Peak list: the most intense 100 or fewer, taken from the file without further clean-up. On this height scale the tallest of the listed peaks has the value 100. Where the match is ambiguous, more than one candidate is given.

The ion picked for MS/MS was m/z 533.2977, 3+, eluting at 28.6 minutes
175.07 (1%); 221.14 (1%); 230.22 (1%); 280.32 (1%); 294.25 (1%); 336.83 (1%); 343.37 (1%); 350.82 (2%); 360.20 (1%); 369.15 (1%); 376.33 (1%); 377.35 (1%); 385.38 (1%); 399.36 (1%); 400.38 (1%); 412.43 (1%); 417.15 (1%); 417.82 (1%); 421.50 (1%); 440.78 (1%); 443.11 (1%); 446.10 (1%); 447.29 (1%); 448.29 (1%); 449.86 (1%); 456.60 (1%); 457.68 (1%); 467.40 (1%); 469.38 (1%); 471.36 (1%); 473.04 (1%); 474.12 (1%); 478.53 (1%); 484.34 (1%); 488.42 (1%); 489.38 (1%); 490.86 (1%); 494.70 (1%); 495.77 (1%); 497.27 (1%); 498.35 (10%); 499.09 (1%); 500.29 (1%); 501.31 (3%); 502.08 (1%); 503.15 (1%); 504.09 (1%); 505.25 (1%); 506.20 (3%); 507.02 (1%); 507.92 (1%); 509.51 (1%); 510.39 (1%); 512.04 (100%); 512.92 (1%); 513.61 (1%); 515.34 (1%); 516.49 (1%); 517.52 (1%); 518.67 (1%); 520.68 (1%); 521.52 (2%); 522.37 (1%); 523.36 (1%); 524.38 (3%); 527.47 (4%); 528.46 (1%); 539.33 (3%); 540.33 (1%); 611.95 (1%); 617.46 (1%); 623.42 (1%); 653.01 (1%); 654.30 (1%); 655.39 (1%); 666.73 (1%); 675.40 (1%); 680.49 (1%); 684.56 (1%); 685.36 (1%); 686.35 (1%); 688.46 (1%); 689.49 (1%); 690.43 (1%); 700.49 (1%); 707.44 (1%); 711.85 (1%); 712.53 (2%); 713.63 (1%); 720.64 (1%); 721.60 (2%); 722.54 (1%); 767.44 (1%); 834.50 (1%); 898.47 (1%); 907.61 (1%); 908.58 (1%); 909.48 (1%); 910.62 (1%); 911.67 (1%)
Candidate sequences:
- [TMT6plex]-K[TMT6plex]LPM[Oxidation]DYSNR | 90%
Modifications: a TMT 6/10/11-plex tag on the N-terminus, a TMT 6/10/11-plex tag on K1 and oxidation on M4
Formula: C64[13C]8H118N16[15N]2O20S
Theoretical neutral mass: 1596.8700 Da
Precursor error: +0.8 ppm
Share of listed intensity explained: 7%
Cleavages seen: 3 of 8
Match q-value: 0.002
From protein: Activity-dependent neuroprotector homeobox protein 2 (ADNP2, Q6IQ32)
Species: Homo sapiens
Precursor neutral mass: 1596.871 Da
Matched peaks: {"539.33": "y4+", "506.20": "y8++", "350.82": "b2++", "527.47": "p-H2O+++", "540.33": "y4+ iso1"}

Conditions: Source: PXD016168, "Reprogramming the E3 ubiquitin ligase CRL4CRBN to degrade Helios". In terms of species, the sample is from Homo sapiens. The sample: run type: fraction series; strain: Jurkat; material: cells; health: T-cell acute lymphoblastic leukemia cell line; time: 4 hours; tmt channels: vehicle (DMSO) x3, ALV1 1 µM, ALV2 1 µM; fraction: 12. Protein cleavage by trypsin. Setup: Orbitrap Fusion Lumos, CID. Expect fragment mass errors of up to 0.5 m/z.